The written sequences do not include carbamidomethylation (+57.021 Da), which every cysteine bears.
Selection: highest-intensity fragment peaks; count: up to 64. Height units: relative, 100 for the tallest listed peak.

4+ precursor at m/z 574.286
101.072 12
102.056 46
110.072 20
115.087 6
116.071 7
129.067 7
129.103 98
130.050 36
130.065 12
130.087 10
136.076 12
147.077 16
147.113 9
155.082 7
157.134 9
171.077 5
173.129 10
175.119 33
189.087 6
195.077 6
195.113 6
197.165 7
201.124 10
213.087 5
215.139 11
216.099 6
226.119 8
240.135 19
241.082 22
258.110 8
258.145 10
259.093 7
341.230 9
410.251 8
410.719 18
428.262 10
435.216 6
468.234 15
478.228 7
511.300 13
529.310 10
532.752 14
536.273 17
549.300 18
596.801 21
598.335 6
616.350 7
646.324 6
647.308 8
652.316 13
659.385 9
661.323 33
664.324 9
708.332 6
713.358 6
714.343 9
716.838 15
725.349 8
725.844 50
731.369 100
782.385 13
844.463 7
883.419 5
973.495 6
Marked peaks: 102.056: Imm-E; 171.077: int(ST-18); 173.129: int(SL-28); 175.119: y1; 189.087: int(ST); 201.124: int(SL); 240.135: int(EK-18); 241.082: int(EE-18); 258.145: int(EK); 259.093: int(EE); 341.230: b3; 410.251: b4-18; 410.719: y7^2; 428.262: b4; 468.234: y8^2; 511.300: b5-18; 529.310: b5; 532.752: y9^2; 549.300: y5; 596.801: y10^2; 598.335: b6-18; 616.350: b6; 646.324: y6-18; 647.308: y6-17; 652.316: y11-18^2; 661.323: y11^2; 664.324: y6; 714.343: b7-17; 716.838: y12-18^2; 725.844: y12^2; 731.369: b7; 782.385: y13^2; 844.463: b8; 883.419: y15^2; 973.495: b9
First choice: RLASTSDIEEKEN(deam)RDSSSLR (99%)
Explained intensity: 61%
Organism: Homo sapiens
Stretches of unproven order: R1-A3, S16-L19

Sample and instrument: Organism(s): Homo sapiens. The enzyme used for digestion was trypsin. The fragments were produced by HCD.